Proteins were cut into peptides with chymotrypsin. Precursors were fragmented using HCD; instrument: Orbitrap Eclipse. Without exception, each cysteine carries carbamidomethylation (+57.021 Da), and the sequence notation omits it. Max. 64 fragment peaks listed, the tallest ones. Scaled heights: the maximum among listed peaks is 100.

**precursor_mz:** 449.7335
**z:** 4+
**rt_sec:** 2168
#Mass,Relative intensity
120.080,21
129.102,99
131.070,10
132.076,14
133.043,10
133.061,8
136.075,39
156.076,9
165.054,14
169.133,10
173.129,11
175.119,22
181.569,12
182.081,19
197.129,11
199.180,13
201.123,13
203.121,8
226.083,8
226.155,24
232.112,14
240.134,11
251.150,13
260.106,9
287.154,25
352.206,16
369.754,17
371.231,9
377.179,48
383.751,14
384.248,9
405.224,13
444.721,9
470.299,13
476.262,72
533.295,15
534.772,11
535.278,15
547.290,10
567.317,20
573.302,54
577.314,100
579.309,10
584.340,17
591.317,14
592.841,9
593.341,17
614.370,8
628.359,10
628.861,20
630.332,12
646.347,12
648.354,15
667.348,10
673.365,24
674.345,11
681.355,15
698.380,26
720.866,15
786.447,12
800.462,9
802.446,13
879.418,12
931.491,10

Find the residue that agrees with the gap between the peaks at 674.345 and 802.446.
The gap comes to 128.101. The residue that fits is lysine (K), residue mass 128.095.

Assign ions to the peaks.
175.119 y1, 377.179 y3, 573.302 y5, 287.154 y5²⁺, 674.345 y6, 802.446 y7, 931.491 y8, 534.772 y9²⁺, 591.317 y10²⁺, 720.866 y12²⁺, 226.083 b2-NH3, 133.043 C(cam) immonium

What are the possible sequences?
NQLCVLHEKTPVSDR, probability 0.99

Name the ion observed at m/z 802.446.
You are looking at y7 at m/z 802.446, which corresponds to the last 7 residues (KTPVSDR), charge 1+.

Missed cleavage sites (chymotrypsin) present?
2, after L3 and L6.